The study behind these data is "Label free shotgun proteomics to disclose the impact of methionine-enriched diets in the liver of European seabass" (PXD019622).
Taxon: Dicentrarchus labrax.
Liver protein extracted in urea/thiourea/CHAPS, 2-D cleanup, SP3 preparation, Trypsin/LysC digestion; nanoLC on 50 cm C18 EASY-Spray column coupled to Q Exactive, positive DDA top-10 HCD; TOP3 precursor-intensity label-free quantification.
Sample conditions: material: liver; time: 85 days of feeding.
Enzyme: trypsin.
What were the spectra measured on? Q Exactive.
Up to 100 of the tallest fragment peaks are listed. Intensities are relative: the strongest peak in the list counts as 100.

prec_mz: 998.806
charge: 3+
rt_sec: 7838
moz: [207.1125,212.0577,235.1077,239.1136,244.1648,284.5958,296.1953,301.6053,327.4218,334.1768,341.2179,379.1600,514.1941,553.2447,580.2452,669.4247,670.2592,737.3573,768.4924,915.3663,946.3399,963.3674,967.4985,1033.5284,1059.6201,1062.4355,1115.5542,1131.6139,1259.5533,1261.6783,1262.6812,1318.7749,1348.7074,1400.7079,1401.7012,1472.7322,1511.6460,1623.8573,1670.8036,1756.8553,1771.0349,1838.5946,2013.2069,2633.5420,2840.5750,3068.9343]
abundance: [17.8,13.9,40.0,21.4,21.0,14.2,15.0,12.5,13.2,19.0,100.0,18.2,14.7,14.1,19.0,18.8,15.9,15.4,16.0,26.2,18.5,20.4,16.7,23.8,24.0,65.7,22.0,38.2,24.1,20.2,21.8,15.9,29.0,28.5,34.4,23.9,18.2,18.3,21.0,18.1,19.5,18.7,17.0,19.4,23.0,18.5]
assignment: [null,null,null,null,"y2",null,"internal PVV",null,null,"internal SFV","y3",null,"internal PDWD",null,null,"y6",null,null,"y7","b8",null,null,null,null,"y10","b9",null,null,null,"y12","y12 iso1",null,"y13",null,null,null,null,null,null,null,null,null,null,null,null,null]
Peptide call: VPDWDNMGFPVVEC(cam)SSDGSFVLSKPPK (probable)
Mods: carbamidomethylation on C14
Elemental formula: C134H200N32O42S2
Calculated monoisotopic mass: 2993.3939 Da
Explained intensity: 37%
Backbone bonds with an ion: 9 of 26
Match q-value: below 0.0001
Protein match: Uncharacterized protein (lratb.1, A0A8P4G4U9)
Protein positions: 266-292
Organism: Dicentrarchus labrax
Stretches of unproven order: V1-G8, P10-C14, S16-D17, G18-F20, L22-K24, P26-K27